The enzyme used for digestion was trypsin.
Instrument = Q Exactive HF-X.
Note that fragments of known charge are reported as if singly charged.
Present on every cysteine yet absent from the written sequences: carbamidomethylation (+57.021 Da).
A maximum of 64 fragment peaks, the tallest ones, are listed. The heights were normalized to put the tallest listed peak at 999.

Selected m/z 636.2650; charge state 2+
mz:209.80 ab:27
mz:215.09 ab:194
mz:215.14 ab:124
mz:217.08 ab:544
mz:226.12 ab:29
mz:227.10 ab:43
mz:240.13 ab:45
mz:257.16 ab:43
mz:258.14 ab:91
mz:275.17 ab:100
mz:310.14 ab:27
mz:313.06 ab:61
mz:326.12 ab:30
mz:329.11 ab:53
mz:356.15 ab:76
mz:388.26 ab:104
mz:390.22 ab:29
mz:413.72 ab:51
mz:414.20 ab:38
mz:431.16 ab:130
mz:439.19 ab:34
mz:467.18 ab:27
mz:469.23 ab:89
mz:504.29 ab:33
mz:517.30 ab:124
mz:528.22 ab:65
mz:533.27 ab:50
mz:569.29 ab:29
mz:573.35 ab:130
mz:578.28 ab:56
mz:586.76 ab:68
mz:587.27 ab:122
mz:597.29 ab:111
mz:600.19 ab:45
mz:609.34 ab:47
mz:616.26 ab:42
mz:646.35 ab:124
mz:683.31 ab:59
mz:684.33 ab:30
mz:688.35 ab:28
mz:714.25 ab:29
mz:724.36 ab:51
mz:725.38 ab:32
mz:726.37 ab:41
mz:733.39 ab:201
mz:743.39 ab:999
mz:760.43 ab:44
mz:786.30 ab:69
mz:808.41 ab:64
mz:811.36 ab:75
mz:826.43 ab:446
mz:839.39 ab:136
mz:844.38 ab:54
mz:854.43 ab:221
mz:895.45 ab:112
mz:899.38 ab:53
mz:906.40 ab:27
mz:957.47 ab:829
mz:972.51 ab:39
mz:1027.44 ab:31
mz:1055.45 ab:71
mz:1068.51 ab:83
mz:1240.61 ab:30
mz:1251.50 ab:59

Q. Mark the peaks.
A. 275.17 is y2 +QK, 388.26 is y3 +L, 517.30 is y4 +E, 646.35 is y5 +E, 743.39 is y6 +P, 1055.45 is y8 +MT(ph), 217.08 is b2 +SE, 257.16 is y2-H2O, 258.14 is y2-NH3, 725.38 is y6-H2O, 726.37 is y6-NH3, 826.43 is y7-H3PO4, 906.40 is y7-H2O, 413.72 is y7-H3PO4++, 957.47 is y8-H3PO4, 431.16 is b4-H3PO4, 786.30 is b7-H3PO4, 899.38 is b8-H3PO4, 1027.44 is b9-H3PO4, 227.10 is int. PE, 313.06 is int. MT(ph), 356.15 is int. PEE, 469.23 is int. PEEL, 597.29 is int. PEELQ

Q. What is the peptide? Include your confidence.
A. SEMT(ph)PEELQK, firm, 99%

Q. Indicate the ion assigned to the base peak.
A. m/z 743.39 is y6: the last 6 residues (PEELQK), charge 1+.

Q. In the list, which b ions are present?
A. b2.

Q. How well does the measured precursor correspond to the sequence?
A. theoretical_mz=636.2649; error=+0.2 ppm.